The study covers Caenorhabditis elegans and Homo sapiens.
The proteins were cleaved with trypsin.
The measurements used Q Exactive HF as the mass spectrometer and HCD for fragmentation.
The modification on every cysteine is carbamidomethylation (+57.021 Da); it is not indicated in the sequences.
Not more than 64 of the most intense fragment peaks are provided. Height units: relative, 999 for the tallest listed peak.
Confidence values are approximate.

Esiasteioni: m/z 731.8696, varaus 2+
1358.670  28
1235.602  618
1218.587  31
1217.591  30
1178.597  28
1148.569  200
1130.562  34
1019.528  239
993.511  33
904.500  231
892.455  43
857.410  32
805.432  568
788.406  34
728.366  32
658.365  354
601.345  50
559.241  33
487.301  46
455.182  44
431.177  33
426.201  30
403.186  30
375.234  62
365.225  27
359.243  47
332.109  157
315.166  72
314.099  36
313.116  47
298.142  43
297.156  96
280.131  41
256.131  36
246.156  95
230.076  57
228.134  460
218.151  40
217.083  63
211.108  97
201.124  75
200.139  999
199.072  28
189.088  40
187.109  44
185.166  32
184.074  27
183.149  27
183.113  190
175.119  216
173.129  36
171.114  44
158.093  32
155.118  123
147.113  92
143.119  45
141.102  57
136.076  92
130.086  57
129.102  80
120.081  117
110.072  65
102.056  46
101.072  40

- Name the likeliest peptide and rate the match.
  NLSEDVFGNQLAR
Estimated probability: 99%

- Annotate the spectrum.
  175.119 = y1 | 246.156 = y2 | 359.243 = y3 | 487.301 = y4 | 601.345 = y5 | 658.365 = y6 | 805.432 = y7 | 904.500 = y8 | 1019.528 = y9 | 1148.569 = y10 | 1235.602 = y11 | 228.134 = b2 | 315.166 = b3 | 559.241 = b5 | 1217.591 = b11 | 158.093 = y1-NH3 | 788.406 = y7-NH3 | 1130.562 = y10-H2O | 1218.587 = y11-NH3 | 211.108 = b2-NH3 | 297.156 = b3-H2O | 298.142 = b3-NH3 | 426.201 = b4-H2O | 200.139 = a2 | 173.129 = internal LS-CO | 183.113 = internal LS-H2O | 189.088 = internal SE-CO | 199.072 = internal SE-H2O | 201.124 = internal LS | 217.083 = internal SE | 314.099 = internal SED-H2O | 332.109 = internal SED | 431.177 = internal SEDV | 101.072 = Imm-Q | 102.056 = Imm-E | 120.081 = Imm-F

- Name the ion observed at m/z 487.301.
  Ion y4 is the peak at m/z 487.301: the last 4 residues (QLAR), charge 1+.

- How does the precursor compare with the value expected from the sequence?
  The calculated m/z equals 731.8679; accordingly, the error equals +2.4 ppm.